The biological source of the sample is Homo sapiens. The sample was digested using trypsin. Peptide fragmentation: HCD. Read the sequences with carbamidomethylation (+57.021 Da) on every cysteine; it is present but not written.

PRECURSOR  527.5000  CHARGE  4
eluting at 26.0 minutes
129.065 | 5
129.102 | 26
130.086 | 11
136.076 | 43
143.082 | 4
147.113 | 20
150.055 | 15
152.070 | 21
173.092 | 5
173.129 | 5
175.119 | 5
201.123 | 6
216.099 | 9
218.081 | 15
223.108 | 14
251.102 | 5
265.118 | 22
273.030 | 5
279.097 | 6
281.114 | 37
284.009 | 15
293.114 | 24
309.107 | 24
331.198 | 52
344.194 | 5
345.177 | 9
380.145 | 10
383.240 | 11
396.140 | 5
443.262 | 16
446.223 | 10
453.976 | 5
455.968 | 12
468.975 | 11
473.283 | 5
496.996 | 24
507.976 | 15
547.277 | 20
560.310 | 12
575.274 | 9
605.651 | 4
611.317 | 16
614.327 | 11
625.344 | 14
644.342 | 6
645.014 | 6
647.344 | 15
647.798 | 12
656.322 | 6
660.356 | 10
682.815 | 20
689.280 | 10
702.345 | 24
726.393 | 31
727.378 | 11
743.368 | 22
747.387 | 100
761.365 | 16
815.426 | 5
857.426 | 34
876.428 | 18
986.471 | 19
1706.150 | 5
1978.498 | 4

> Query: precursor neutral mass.
(m/z − 1.00728) × 4 = 2105.971 Da.

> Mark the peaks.
* 147.113 = y1 +K
* 383.240 = y3 +HV
* 625.344 = y5 +NQ
* 726.393 = y6 +T
* 857.426 = y7 +M
* 986.471 = y8 +E
* 575.274 = y9++ +Y
* 682.815 = y12++ +AGS
* 344.194 = b3 +KSQ
* 443.262 = b4 +V
* 614.327 = b6 +NG
* 743.368 = b7 +E
* 129.102 = y1-H2O
* 130.086 = y1-NH3
* 216.099 = int(AGS)
* 380.145 = int(SYE)
* 136.076 = imm Y

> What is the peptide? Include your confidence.
KSQVNGEAGSYEMTNQHVK
Confidence in the match: 99%

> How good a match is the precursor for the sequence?
With a calculated m/z of 527.5023, the error comes to -4.3 ppm.

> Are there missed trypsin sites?
Yes, 1: after K1.

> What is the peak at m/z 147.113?
m/z 147.113 corresponds to y1, i.e. the last residue (K), charge 1+.